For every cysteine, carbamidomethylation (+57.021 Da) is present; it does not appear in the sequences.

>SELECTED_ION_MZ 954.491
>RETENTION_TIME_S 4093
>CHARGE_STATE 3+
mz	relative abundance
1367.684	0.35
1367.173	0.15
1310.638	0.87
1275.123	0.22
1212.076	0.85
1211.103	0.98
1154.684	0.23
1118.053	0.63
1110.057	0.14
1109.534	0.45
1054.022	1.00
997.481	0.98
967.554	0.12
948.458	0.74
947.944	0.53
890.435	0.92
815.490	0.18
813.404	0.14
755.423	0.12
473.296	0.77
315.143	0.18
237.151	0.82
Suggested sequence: KIAQWQLVDSN[-17.0265]AEALSFFELDAARR
P(correct): 30%
Marked peaks:
237.15,y4++
315.14,internal-QW
473.30,y4
755.42,b6
890.44,y16++
947.94,y17++
997.48,y18++
1054.02,y19++
1109.53,y20-NH3++
1118.05,y20++
1211.10,y21++
1275.12,y22++
1310.64,y23++
1367.17,y24++
1367.68,y24++ iso1

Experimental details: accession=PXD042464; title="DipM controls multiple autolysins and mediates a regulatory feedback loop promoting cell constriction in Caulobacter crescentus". Species of origin: Caulobacter vibrioides. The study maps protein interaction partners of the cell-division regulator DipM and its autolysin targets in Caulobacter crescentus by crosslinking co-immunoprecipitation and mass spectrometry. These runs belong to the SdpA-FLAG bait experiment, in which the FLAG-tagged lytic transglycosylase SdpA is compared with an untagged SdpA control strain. Digestion: trypsin. Mass spectrometer Q Exactive Plus, fragmentation HCD.